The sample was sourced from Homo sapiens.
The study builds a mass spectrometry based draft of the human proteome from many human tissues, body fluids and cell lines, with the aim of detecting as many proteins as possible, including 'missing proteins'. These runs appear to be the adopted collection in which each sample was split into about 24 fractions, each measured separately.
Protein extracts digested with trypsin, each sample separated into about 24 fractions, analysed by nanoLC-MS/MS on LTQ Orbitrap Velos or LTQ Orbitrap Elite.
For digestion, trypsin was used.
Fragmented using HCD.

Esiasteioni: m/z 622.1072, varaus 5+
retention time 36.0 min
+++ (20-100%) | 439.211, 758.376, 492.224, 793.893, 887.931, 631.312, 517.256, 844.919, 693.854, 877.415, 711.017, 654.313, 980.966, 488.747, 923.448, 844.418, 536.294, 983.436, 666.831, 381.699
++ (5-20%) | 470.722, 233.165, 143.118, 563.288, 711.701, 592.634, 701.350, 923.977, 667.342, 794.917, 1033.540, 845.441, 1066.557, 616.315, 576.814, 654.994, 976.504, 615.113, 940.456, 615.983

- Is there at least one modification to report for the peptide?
  None.

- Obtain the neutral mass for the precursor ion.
  3105.500 Da. Working: subtract the proton mass 1.00728 from the m/z, then multiply by 5.

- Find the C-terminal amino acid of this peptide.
  Arginine, written R.

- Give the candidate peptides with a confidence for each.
  HRELPEDVGLDASTAESFHRVHTAFER
Est. probability: 0.99

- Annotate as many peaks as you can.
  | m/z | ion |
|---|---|
| 439.211 | b7(2+) |
| 758.376 | y12(2+) |
| 793.893 | y13(2+) |
| 887.931 | y15(2+) |
| 631.312 | b11(2+) |
| 517.256 | b9(2+) |
| 844.919 | y14(2+) isotope |
| 693.854 | y11(2+) |
| 877.415 | b7 |
| 711.017 | y19(3+) |
| 654.313 | y17(3+) |
| 980.966 | y17(2+) |
| 488.747 | b8(2+) |
| 923.448 | y16(2+) |
| 844.418 | y14(2+) |
| 536.294 | b4 |
| 666.831 | b12(2+) |
| 381.699 | b6(2+) |
| 616.315 | b5-NH3 |

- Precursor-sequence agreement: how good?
  That is an error of -0.7 ppm, since the calculated m/z is 622.1076.

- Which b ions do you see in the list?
  b4, b6, b7, b8, b9, b11 and b12.

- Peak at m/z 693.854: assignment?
  What appears at m/z 693.854 is y11(2+), namely the last 11 residues (SFHRVHTAFER), charge 2+.

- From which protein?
  Spectrin beta chain, erythrocytic (SPTB, P11277), residues 1817 to 1843.